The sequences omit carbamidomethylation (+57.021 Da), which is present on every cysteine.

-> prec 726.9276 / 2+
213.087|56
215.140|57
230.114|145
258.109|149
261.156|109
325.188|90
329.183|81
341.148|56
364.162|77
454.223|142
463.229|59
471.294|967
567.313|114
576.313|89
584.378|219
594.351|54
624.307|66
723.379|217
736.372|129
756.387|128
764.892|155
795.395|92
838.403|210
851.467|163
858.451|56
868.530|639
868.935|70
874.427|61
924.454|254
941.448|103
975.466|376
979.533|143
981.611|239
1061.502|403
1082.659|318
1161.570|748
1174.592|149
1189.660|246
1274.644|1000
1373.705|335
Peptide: N(deam)AALTIGNILPLNK - 98%
Modifications: deamidation on N1
Monoisotopic mass: 1451.8348 Da
Mass error: +4.0 ppm
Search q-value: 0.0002
Protein: 60S ribosomal protein L8, putative (BN1205_045200, B9PU56)
Protein's organism: Toxoplasma gondii
Annotation: 230.114 = a3 | 258.109 = b3 | 261.156 = y2 | 325.188 = int. PLN | 471.294 = y4 | 567.313 = b6-H2O | 584.378 = y5 | 756.387 = b8 | 851.467 = b9-H2O | 868.530 = y8 | 981.611 = y9 | 1082.659 = y10

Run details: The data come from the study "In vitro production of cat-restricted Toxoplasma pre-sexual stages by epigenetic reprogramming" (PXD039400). The study covers Homo sapiens and Toxoplasma gondii RH. The sample: strain: RH AP2XII-1 mAID / AP2XI-2 mAID; material: infected human foreskin fibroblast cells; genotype: AP2XII-1 and AP2XI-2 conditional double knockdown (auxin-inducible degron); treatment: indole-3-acetic acid (AP2 depletion); time: 48 h; medium: DMEM with 10% fetal bovine serum. The digestion used trypsin. Run on Q Exactive HF.